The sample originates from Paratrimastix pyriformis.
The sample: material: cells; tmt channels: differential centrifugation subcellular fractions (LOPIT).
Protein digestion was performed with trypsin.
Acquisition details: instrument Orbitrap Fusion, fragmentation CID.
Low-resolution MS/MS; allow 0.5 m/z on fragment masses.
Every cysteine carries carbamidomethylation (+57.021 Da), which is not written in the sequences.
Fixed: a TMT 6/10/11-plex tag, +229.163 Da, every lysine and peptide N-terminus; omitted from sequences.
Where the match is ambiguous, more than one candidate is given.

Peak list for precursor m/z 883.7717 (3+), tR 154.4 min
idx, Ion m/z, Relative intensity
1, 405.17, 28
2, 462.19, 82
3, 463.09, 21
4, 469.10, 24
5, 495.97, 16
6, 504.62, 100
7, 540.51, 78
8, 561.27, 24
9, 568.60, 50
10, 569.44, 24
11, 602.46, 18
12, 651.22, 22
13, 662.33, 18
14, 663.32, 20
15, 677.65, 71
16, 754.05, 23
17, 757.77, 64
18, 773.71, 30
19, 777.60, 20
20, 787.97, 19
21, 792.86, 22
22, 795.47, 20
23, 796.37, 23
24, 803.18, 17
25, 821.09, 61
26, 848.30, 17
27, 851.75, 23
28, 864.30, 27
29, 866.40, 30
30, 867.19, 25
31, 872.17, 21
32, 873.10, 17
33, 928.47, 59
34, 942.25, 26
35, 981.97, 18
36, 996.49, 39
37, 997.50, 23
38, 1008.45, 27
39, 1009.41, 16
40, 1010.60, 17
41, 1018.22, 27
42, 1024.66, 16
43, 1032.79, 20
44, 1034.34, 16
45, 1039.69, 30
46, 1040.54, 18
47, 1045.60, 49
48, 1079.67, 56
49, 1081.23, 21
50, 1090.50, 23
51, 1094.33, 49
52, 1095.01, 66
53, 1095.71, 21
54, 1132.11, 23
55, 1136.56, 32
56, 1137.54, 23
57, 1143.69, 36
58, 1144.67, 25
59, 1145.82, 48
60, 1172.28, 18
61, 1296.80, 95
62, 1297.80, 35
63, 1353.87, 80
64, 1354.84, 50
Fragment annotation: 1296.80 [b10], 462.19 [y4], 1353.87 [y12], 677.65 [y12²⁺], 1095.01 [b18²⁺], 757.77 [y13²⁺], 1079.67 [b8 or y20²⁺], 1354.84 [y12 iso1], 996.49 [y9], 1143.69 [y10], 1297.80 [b10 iso1], 1136.56 [b9], 1008.45 [b7], 1144.67 [y10 iso1], 561.27 [y5], 997.50 [y9 iso1], 1137.54 [b9 iso1], 754.05 [b12²⁺], 463.09 [y4 iso1], 795.47 [y7], 662.33 [b4], 1009.41 [b7 iso1]
What it could be:
* FDGLFQAAGCPIFNSYAVTADR (90%)
Formula: C117[13C]4H178N29[15N]O35S
Calculated monoisotopic mass: 2648.2896 Da
Error: +1.4 ppm
Bonds covered: 9 of 21
Source protein: Uncharacterized protein (PAPYR_1425, A0ABQ8USX0)
Measured neutral mass: 2648.293 Da
Order taken from the database: F1-L4, F5-A7, A8-G9, P11-I12, N14-S15, Y16-A17, T19-R22